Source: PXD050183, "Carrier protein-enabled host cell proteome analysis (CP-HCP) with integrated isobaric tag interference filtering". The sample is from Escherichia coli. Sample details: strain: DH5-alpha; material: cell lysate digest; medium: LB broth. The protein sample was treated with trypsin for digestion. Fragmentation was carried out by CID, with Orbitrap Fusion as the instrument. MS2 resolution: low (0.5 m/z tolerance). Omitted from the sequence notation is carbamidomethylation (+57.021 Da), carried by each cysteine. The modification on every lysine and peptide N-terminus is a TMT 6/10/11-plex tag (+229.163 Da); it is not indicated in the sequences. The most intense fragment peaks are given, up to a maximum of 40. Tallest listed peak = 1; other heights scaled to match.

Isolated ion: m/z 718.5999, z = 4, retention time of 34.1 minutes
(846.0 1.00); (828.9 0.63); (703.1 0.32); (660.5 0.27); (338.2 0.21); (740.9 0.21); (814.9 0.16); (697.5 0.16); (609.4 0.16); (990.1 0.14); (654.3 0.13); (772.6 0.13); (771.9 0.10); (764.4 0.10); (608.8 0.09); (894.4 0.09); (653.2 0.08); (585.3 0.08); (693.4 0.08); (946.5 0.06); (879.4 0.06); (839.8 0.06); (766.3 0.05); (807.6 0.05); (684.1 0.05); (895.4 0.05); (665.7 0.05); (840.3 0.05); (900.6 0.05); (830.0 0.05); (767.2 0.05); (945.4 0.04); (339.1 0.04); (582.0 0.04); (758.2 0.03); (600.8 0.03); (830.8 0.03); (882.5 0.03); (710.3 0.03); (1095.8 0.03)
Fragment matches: 338.2 is y(2); 582.0 is y(4); 585.3 is b(12)^3; 608.8 is y(10)^2; 653.2 is y(5); 703.1 is b(15)^3 or b(9)^2; 764.4 is b(17)^3; 766.3 is y(6); 771.9 is b(10)^2; 828.9 is b(11)^2; 882.5 is y(14)^2; 894.4 is y(7); 895.4 is y(7) 13C; 945.4 is b(6)
Top candidate: DQPIFDYHCHLPPQQIAEDYR
P(correct): 0.99
Modifications: only the fixed ones | Calculated mass: 2870.3649 Da | Cleavages seen: 10 of 20 | Protein match: Uronate isomerase (uxaC, Q8XAI7) | Protein's organism: Escherichia coli | Neutral mass: 2870.370 Da